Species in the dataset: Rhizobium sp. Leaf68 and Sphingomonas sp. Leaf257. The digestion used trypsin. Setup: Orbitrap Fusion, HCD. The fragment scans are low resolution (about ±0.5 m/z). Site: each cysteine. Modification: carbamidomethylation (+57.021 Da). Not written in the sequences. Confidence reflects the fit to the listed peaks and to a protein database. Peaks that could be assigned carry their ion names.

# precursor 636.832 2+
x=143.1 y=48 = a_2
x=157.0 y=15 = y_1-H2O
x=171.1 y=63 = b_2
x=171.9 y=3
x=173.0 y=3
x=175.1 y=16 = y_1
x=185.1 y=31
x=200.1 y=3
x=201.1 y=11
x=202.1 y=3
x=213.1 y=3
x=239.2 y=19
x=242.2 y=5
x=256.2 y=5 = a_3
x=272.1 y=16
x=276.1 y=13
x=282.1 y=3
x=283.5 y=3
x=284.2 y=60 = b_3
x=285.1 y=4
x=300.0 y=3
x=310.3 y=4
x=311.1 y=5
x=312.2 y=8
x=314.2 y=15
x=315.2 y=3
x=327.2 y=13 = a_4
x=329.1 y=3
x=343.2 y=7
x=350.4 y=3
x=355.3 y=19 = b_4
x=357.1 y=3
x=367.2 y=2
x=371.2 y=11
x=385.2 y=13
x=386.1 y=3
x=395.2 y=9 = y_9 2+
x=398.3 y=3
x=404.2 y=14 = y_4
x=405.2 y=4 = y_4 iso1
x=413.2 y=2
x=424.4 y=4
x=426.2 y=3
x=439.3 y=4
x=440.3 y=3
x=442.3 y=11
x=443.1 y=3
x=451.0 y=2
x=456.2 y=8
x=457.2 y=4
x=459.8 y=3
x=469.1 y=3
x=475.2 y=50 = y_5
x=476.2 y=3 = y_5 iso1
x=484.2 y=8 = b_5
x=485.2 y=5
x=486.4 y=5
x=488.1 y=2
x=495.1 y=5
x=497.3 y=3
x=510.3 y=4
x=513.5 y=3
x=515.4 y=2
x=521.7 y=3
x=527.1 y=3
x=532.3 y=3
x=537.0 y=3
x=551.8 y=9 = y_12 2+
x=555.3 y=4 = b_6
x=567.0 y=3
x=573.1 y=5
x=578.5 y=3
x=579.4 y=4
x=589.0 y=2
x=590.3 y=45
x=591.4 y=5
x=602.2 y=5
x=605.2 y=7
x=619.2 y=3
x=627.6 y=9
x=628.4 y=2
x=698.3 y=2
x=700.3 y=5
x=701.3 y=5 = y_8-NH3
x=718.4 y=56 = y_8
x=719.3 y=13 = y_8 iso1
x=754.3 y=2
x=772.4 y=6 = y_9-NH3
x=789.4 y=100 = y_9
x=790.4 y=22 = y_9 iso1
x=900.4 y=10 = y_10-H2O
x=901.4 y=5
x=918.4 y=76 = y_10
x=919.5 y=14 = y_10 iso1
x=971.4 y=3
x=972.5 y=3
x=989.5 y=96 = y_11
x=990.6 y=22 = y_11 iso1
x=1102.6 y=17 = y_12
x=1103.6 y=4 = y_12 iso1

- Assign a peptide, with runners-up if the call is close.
  1. AVLAEAGGEAGTAR [0.99]

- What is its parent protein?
  Phosphoanhydride phosphohydrolase (NS319_12090, A0A147HVG1, Sphingomonas sanguinis), residues 149 to 162.

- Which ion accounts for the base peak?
  m/z: 789.4 | Ion: y_9 | Description: the last 9 residues (AGGEAGTAR), charge 1+